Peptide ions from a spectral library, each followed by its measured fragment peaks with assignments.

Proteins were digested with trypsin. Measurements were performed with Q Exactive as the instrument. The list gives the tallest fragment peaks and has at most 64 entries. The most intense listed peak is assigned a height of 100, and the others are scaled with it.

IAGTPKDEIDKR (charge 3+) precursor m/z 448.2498
303.213, 100 y2
500.773, 47 y8²⁺
615.327, 40 y11²⁺
775.394, 33 y6
226.155, 31 PK internal
175.119, 30 y1
157.133, 29 a2
570.803, 24 y10-H2O²⁺
606.320, 18 y11-H2O²⁺
185.128, 14 b2
579.808, 14 y10²⁺
698.333, 11 PKDEID internal
149.023, 9
660.367, 7 y5
927.445, 6
Match confidence: 99%

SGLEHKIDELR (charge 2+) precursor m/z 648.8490
175.118, 100 y1
288.201, 80 y2
773.448, 72 y6
455.757, 71 y7²⁺
645.352, 65 y5
484.576, 51
417.244, 51 y3
910.506, 48 y7
532.269, 32 y4
1094.472, 31
524.244, 22 b5
639.839, 19 p-H2O²⁺
484.911, 18
496.249, 17 a5
420.185, 12
652.341, 12 b6
258.144, 12 b3
1009.495, 11 b9
1039.550, 6 y8
576.820, 5 y9²⁺
Match confidence: 99%